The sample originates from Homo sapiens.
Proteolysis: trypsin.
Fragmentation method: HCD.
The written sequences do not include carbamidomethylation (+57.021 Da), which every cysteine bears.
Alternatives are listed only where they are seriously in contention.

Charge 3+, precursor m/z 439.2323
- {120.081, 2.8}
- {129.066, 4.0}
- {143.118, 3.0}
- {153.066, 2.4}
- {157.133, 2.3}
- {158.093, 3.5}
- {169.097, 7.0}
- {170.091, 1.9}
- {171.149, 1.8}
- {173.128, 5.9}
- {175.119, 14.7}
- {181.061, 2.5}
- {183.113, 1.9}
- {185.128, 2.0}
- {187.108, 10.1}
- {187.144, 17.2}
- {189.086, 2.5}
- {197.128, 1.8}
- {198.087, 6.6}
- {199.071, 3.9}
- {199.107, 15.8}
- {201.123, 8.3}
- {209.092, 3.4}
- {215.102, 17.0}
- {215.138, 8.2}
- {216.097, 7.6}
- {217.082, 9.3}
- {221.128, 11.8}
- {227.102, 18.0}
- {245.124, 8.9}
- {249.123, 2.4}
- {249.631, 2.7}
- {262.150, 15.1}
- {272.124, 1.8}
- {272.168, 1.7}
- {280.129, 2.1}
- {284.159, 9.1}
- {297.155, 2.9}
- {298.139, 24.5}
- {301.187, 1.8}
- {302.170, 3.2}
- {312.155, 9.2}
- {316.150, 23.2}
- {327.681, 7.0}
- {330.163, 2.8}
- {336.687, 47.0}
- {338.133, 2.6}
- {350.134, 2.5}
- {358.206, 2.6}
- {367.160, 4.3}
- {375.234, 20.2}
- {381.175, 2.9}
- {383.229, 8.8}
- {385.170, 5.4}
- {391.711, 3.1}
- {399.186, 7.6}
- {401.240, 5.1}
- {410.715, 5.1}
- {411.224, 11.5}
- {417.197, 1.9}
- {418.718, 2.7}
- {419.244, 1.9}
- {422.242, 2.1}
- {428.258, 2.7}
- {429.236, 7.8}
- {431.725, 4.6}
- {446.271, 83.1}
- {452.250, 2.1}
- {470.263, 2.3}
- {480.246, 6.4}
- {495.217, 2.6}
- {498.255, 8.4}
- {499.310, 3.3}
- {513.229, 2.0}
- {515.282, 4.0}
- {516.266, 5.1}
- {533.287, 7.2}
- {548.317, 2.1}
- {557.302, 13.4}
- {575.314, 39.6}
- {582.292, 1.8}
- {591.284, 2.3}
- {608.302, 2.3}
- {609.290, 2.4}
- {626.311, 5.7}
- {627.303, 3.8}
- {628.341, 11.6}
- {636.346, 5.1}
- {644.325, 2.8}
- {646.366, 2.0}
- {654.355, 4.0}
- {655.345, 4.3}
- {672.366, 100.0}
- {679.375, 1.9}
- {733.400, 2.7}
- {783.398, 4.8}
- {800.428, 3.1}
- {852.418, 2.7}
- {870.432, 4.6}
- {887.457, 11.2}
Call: VDTLSQPEALSR, probability 0.99
Molecular formula: C55H94N16O21
Explained intensity: 79%
Bond coverage: 10 of 11
From protein: N-terminal EF-hand calcium-binding protein 2 (NECAB2, Q7Z6G3)
Residues: 362-373
Observed mass: 1314.675 Da
Order not shown by the fragments: V1-D2
Peak annotations:
- 175.119: y1 +R
- 262.150: y2 +S
- 375.234: y3 +L
- 446.271: y4 +A
- 575.314: y5 +E
- 672.366: y6 +P
- 336.687: y6²⁺
- 800.428: y7 +Q
- 887.457: y8 +S
- 215.102: b2 +VD
- 316.150: b3 +T
- 429.236: b4 +L
- 516.266: b5 +S
- 644.325: b6 +Q
- 158.093: y1-NH3
- 245.124: y2-NH3
- 358.206: y3-NH3
- 428.258: y4-H2O
- 557.302: y5-H2O
- 654.355: y6-H2O
- 655.345: y6-NH3
- 327.681: y6-H2O²⁺
- 783.398: y7-NH3
- 391.711: y7-H2O²⁺
- 298.139: b3-H2O
- 411.224: b4-H2O
- 498.255: b5-H2O
- 626.311: b6-H2O
- 627.303: b6-NH3
- 187.108: a2
- 401.240: a4
- 157.133: int(AL-CO)
- 173.128: int(LS-CO)
- 183.113: int(LS-H2O)
- 185.128: int(AL)
- 187.144: int(TL-CO)
- 189.086: int(DT-CO)
- 197.128: int(TL-H2O)
- 198.087: int(SQ-H2O)
- 199.071: int(DT-H2O)
- 199.107: int(PE-CO)
- 201.123: int(LS)
- 209.092: int(PE-H2O)
- 215.138: int(TL)
- 216.097: int(SQ)
- 217.082: int(DT)
- 227.102: int(PE)
- 284.159: int(TLS-H2O)
- 302.170: int(TLS)
- 312.155: int(DTL-H2O)
- 330.163: int(DTL)
- 417.197: int(DTLS)